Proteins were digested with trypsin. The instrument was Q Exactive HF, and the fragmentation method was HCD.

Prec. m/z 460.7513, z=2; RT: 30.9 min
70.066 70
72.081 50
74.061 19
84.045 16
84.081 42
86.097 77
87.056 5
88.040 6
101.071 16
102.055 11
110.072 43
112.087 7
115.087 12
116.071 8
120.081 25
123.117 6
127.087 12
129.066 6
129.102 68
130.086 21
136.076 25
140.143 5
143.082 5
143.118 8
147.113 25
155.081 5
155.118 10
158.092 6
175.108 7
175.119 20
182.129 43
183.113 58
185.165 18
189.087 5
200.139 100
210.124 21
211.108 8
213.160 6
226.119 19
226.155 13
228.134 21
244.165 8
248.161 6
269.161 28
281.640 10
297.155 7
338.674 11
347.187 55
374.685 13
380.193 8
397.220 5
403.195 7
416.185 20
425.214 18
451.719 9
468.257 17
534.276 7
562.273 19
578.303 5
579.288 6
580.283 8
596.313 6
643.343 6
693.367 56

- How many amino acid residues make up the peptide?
  Its length is 8 residues.

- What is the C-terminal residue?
  L/I, that is, leucine or isoleucine.

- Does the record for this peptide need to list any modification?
  No, there is none to report.

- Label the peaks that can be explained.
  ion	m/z
y2	269.161
y3	397.220
y4	468.257
y5	596.313
y6	693.367
y6^2+	347.187
b2	228.134
y3-17	380.193
y4-17^2+	226.119
y5-17	579.288
y6-17^2+	338.674
b2-18	210.124
b2-17	211.108
a1	101.071
a2	200.139
int. PQA	297.155
int. PQAQ	425.214
int. PQAQH	562.273
Imm-P	70.066
Imm-V	72.081
Imm-Q-17	84.045
Imm-L/I	86.097
Imm-H	110.072

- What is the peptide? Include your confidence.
  * QVPQAQHI (very high)